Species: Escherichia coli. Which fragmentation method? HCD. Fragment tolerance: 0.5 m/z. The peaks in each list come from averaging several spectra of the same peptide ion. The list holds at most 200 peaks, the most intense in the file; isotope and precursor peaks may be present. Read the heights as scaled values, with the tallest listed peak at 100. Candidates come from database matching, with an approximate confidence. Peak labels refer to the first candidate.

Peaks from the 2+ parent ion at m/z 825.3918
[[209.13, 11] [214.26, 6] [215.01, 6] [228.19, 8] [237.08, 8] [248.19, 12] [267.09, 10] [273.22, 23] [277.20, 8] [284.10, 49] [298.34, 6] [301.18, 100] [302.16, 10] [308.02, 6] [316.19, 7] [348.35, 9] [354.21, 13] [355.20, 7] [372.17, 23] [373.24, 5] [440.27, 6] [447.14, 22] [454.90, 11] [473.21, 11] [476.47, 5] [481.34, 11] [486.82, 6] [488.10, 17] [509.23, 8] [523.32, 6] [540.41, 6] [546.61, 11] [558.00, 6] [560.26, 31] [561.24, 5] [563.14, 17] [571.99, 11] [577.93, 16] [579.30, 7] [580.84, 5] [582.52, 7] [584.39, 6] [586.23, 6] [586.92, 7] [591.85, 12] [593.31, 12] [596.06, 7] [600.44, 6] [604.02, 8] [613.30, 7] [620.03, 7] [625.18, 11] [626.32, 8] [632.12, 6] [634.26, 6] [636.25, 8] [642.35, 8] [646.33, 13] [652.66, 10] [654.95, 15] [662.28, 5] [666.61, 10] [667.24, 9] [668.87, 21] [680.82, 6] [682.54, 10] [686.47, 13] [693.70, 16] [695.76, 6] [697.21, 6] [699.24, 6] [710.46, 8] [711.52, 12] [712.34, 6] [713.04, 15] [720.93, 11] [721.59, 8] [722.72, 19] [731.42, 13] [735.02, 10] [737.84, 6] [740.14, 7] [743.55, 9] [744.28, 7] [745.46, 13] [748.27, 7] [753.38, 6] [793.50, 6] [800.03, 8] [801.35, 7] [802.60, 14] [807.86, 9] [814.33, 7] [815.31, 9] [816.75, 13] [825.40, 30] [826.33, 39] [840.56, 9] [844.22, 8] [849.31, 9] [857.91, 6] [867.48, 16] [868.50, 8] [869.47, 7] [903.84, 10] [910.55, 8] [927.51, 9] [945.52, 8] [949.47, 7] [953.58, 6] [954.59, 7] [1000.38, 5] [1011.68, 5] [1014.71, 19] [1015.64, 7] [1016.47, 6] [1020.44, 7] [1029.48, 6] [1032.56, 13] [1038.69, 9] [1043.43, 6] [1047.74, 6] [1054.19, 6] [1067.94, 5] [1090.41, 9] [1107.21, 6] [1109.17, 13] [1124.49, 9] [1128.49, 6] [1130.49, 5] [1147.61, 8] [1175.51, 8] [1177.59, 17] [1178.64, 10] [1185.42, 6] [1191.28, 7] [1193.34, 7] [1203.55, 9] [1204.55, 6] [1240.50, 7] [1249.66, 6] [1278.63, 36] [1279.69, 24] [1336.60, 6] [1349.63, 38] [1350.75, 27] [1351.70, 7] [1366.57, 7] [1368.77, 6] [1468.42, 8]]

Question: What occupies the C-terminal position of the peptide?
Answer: Lysine, symbol K.

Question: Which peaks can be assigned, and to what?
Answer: a2 at 273.22, b2 at 301.18, b3-H2O at 354.21, b3 at 372.17, b3 iso1 at 373.24, b4 at 473.21, y4 at 560.26, y4 iso1 at 561.24, b5 at 636.25, y6-NH3 at 793.50, y7 at 867.48, y7 iso1 at 868.50, b8 at 927.51, b9 at 1090.41, y9 at 1177.59, y9 iso1 at 1178.64, y10 at 1278.63, y10 iso1 at 1279.69, y11 at 1349.63, y11 iso1 at 1350.75

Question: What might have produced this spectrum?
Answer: YHATYFGSYL[+6.0201]YMK 0.99

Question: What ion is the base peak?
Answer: The signal at m/z 301.18 corresponds to b2, namely the first 2 residues (YH), charge 1+.

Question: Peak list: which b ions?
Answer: b2, b3, b4, b5, b8 and b9.

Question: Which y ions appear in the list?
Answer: y4, y7, y9, y10 and y11.

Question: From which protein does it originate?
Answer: Uncharacterized protein YfdI (yfdI, P76507), residues 236 to 248.